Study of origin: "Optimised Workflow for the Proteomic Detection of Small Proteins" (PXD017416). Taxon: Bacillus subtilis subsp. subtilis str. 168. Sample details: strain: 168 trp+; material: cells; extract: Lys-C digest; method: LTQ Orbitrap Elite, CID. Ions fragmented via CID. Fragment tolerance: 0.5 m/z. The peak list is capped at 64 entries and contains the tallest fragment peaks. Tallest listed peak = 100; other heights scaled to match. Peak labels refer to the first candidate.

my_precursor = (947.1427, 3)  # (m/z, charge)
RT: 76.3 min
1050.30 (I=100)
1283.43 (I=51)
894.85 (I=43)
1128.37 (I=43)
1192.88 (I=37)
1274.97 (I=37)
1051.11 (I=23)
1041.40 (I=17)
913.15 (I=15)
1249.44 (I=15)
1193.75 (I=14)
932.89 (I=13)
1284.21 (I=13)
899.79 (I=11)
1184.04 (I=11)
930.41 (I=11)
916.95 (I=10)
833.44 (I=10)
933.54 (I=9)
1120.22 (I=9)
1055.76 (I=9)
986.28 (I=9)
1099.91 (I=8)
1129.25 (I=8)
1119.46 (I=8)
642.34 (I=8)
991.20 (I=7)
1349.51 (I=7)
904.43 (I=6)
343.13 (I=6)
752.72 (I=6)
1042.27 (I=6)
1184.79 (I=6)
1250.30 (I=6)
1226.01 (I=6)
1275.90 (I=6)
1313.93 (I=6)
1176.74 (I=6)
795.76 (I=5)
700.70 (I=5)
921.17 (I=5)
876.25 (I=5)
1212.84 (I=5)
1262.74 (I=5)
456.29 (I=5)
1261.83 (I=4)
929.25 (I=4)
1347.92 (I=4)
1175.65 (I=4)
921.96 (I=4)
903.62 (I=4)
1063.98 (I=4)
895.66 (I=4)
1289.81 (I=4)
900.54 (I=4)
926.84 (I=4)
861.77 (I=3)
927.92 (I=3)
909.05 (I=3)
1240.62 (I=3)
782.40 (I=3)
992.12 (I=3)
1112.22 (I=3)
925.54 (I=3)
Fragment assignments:
1050.30,y20^2
1283.43,b25^2
1128.37,y22^2
1192.88,y23^2
1041.40,y20-H2O^2 or y20-NH3^2
1249.44,y24^2
899.79,y26^3
1184.04,y23-NH3^2 or y23-H2O^2
833.44,y24^3
1099.91,y21^2
1119.46,y22-H2O^2 or y22-NH3^2
642.34,b6
343.13,b3
1313.93,y25^2
456.29,b4
Peptide candidates:
#1 [+43.0058]-VAELEGVPGASATRERGSGFHNIADQK	40%
Observed mass: 2838.406 Da